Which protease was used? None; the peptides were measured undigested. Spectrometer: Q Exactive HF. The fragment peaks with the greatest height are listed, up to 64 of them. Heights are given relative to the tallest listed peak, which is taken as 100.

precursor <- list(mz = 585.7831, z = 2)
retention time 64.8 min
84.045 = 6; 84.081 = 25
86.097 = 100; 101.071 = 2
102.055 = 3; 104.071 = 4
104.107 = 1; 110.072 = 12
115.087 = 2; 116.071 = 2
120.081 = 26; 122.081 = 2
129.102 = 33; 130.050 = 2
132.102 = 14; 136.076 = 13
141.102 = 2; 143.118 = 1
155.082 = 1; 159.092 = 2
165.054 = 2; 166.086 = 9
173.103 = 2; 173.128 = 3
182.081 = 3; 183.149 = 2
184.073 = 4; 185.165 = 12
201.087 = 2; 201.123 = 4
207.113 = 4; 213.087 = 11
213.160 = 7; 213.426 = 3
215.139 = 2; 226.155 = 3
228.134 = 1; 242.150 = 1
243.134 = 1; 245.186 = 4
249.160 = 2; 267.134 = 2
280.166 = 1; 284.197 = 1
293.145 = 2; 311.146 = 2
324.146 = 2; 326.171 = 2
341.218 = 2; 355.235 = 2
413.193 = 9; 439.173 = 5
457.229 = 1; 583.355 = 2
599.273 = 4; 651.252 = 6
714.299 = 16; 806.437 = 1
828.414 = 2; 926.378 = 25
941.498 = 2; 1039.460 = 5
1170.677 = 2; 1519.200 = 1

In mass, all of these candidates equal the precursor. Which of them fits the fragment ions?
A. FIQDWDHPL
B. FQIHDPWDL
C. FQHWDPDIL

Answer: C

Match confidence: very strong, 99%
Fragment ions: 86.097 -> immonium L/I; 120.081 -> immonium F; 926.378 -> b(7); 714.299 -> b(5); 132.102 -> y(1); 110.072 -> immonium H; 213.087 -> int(DP); 413.193 -> b(3); 84.045 -> immonium Q-NH3; 439.173 -> int(HWD); 1039.460 -> b(8); 245.186 -> y(2); 599.273 -> b(4); 159.092 -> immonium W; 324.146 -> int(HW); 101.071 -> immonium Q; 326.171 -> int(PDI)